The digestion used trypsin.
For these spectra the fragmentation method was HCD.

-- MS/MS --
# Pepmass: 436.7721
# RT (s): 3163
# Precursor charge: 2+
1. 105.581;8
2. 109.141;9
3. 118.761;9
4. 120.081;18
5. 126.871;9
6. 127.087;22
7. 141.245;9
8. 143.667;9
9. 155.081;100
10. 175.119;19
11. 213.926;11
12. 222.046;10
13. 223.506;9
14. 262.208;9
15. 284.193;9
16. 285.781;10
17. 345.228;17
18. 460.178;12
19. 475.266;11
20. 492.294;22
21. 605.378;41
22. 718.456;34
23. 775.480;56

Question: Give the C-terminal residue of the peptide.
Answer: Arginine, R.

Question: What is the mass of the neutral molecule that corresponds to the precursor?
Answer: First m/z − 1.00728, then × 2: 871.530 Da.

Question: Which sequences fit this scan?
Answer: PGLIFGIR
Conf.: 99%

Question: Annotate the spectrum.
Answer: 120.081 (imm F), 127.087 (a2), 155.081 (b2), 175.119 (y1), 345.228 (y3), 475.266 (y4-NH3), 492.294 (y4), 605.378 (y5), 718.456 (y6), 775.480 (y7)

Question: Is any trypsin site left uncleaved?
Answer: No site was missed.

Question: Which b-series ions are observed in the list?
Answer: b2.